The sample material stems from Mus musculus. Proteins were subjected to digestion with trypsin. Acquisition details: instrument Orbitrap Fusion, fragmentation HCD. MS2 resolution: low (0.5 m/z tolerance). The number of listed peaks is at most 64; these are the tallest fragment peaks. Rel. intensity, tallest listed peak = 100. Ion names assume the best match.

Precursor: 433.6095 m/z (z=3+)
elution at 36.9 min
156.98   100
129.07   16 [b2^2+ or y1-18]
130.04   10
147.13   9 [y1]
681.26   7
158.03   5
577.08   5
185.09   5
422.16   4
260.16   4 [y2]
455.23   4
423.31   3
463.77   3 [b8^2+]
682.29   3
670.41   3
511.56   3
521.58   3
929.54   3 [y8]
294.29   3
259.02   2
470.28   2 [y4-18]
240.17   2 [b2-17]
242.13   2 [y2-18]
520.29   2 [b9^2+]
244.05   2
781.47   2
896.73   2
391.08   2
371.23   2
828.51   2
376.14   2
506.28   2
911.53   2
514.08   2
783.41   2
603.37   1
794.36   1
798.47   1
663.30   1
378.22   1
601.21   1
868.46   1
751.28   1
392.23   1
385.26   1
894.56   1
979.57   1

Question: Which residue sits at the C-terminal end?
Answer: Lysine, symbol K.

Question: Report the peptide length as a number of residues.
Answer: Its length is 11 residues.

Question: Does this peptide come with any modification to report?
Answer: No.

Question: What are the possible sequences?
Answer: KQLTALRDLIK
Conf.: almost certain

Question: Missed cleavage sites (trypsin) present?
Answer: The missed-cleavage count is 2, with no cut after K1 and R7.

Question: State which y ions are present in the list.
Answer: y1, y2 and y8.